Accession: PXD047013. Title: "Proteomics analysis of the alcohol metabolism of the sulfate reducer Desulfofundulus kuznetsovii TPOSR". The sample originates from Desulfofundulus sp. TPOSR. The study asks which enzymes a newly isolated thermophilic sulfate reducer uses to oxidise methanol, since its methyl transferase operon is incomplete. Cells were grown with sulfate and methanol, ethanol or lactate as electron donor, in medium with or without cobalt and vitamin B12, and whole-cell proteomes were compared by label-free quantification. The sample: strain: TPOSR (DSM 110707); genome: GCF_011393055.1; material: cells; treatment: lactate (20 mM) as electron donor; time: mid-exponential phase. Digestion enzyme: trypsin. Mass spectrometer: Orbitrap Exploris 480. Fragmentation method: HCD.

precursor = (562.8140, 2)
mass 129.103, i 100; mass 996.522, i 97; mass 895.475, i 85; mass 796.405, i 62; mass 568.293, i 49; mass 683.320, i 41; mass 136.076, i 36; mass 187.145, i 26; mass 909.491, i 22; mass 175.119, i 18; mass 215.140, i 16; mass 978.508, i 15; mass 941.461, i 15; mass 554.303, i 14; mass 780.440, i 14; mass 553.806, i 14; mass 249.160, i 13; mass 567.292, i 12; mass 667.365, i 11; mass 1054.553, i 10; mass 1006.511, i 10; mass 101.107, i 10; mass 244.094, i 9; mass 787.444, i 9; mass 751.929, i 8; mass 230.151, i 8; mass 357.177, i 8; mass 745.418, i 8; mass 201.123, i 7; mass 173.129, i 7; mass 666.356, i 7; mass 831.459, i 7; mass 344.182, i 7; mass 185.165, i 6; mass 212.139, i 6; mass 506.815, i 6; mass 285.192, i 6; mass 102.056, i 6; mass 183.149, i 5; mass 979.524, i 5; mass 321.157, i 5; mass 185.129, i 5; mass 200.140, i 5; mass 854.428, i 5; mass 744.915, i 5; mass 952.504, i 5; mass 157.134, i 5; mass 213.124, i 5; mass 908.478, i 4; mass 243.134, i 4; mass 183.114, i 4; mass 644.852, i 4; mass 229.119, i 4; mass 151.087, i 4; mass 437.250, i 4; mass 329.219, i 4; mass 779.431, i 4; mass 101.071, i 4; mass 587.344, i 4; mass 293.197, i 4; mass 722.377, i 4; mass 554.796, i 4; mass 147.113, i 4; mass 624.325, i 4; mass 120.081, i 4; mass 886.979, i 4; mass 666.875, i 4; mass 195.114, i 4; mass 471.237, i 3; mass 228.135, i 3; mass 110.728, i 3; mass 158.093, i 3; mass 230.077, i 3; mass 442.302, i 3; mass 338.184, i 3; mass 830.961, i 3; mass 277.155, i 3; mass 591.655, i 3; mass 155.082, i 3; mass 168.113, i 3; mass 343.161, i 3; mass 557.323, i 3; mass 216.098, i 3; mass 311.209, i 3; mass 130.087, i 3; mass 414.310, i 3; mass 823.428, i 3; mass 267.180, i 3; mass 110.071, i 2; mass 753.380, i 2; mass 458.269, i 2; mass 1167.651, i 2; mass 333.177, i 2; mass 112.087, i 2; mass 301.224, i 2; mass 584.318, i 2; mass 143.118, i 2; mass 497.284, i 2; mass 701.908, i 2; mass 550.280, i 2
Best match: KTVLDMVYR
Match probability: 0.99
Modifications: none | Chemical formula: C50H85N13O14S | Precursor error: +6.6 ppm | Intensity explained: 52% | Observed mass: 1123.613 Da | Residues the ladder does not order: none
Assignments:
  996.522 y8
  895.475 y7
  796.405 y6
  568.293 y4
  683.320 y5
  136.076 immonium Y
  175.119 y1
  978.508 y8-H2O
  554.303 parent-NH3++
  553.806 parent-H2O++
  101.107 a1
  787.444 b7
  230.151 b2
  201.123 internal-TV
  173.129 internal-TV-CO
  212.139 b2-H2O
  321.157 y2-NH3
  213.124 b2-NH3
  183.114 internal-TV-H2O
  229.119 internal-LD
  437.250 y3
  329.219 b3
  158.093 y1-NH3
  442.302 b4
  338.184 y2
  311.209 b3-H2O
  414.310 a4
  112.087 immonium R-NH3
  301.224 a3
  550.280 y4-H2O